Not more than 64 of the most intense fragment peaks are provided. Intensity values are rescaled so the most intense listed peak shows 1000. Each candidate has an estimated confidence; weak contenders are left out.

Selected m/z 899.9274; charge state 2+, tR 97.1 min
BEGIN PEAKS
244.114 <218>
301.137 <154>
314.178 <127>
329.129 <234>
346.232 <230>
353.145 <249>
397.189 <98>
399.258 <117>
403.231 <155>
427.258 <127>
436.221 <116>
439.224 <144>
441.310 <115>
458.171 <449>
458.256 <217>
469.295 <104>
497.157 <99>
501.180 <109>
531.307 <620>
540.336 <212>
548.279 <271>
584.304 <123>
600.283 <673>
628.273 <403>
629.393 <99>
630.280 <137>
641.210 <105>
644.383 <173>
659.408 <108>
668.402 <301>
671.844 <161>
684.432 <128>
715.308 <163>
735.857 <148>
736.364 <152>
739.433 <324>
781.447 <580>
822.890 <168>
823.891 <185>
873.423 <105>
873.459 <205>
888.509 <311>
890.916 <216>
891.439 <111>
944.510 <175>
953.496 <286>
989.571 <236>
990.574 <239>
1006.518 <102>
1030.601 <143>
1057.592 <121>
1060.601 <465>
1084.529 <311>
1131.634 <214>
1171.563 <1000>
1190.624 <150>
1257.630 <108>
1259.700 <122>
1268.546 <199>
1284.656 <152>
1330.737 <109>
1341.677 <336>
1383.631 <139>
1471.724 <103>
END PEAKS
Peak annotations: 1171.563 is y10; 600.283 is a6; 531.307 is y4; 781.447 is y6; 458.171 is b4; 628.273 is b6; 1341.677 is y12; 1084.529 is y9; 953.496 is y8; 329.129 is b3; 890.916 is prec-H2O(2+); 1268.546 is b12; 644.383 is y5; 822.890 is y14(2+); 715.308 is b7; 301.137 is a3; 736.364 is y13(2+) 13C; 1284.656 is y11; 735.857 is y13(2+)
Sequence: GPC(pam)EGISMGDHLWVAR
Match confidence: confident
Chemical formula: C77H119N23O23S2
Monoisotopic mass: 1797.8291 Da
Error: +6.2 ppm
Explained intensity: 46%
Bond coverage: 10 of 15
Protein match: Glutamine synthetase (GLUL, P15104)
Residues: 207-222
Taxon: Homo sapiens
Specificity: one end was not made by the enzyme
Residues whose order the peaks leave open: G1-P2, G9-D10, W13-R16

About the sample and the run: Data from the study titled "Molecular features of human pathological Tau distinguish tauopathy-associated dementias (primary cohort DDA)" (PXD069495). Source organism: Homo sapiens. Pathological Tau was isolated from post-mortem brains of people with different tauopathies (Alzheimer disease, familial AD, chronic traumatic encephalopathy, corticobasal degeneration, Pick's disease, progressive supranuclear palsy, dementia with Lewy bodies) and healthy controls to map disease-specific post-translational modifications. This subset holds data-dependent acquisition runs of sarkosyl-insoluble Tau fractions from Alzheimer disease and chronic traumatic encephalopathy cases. Enzymatic digestion was performed using trypsin. Acquisition instrument: timsTOF Pro.